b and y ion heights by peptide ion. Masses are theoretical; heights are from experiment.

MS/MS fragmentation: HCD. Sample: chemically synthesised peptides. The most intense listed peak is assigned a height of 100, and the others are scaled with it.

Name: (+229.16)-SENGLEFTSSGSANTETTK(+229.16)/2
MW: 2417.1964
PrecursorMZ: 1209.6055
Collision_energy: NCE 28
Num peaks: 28
317.202 16 b1
376.276 67 y1
446.245 47 b2
477.323 38 y2
560.288 35 b3
578.371 67 y3
617.309 19 b4
707.414 20 y4
730.393 59 b5
808.461 26 y5
859.436 100 b6
922.504 34 y6
993.541 28 y7
1006.504 49 b7
1080.573 17 y8
1107.552 41 b8
1137.595 34 y9
1194.584 45 b9
1224.627 36 y10
1281.616 23 b10
1311.659 47 y11
1338.637 10 b11
1412.707 40 y12
1425.670 9 b12
1496.707 12 b13
1559.775 33 y13
1688.818 15 y14
1858.923 7 y16

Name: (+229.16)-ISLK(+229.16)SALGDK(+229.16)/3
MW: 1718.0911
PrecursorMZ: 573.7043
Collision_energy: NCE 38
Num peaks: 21
343.254 48 b1
376.276 100 y1
430.286 22 b2
450.818 28 b4 2+
491.303 10 y2
494.334 29 b5 2+
529.852 54 b6 2+
543.370 15 b3
548.324 56 y3
586.394 37 b7 2+
588.871 21 y7 2+
614.905 10 b8 2+
645.413 18 y8 2+
661.408 34 y4
672.419 85 b9 2+
688.929 85 y9 2+
732.445 15 y5
819.477 27 y6
900.628 3 b4
987.660 2 b5
1058.697 3 b6

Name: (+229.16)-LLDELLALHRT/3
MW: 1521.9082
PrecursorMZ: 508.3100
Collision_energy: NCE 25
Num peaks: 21
207.116 7 y3 2+
263.658 14 y4 2+
276.167 10 y2
299.177 24 y5 2+
343.254 3 b1
355.719 28 y6 2+
412.261 10 y7 2+
413.226 51 y3
456.338 6 b2
476.782 4 y8 2+
526.310 59 y4
571.365 20 b3
597.347 100 y5
624.382 3 b9 2+
700.408 78 b4
710.431 33 y6
813.492 81 b5
823.515 2 y7
926.576 11 b6
997.613 10 b7
1110.697 2 b8

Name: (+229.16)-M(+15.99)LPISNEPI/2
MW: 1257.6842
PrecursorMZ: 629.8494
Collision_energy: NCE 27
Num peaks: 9
132.102 2 y1
229.155 100 y2
358.197 1 y3
377.206 2 b1
490.290 10 b2
700.427 19 b4
787.459 7 b5
901.501 9 b6
1030.544 56 b7

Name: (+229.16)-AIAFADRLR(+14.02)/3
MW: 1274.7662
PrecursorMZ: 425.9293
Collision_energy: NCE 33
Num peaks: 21
189.135 49 y1
229.664 82 y3 2+
287.177 13 y4 2+
301.207 25 b1
302.219 17 y2
322.696 6 y5 2+
396.230 5 y6 2+
414.291 56 b2
431.748 14 y7 2+
458.320 12 y3
485.328 100 b3
487.785 32 b7 2+
488.290 38 y8 2+
544.327 8 b8 2+
573.347 4 y4
632.397 34 b4
644.384 4 y5
703.434 9 b5
791.452 3 y6
818.461 17 b6
862.489 3 y7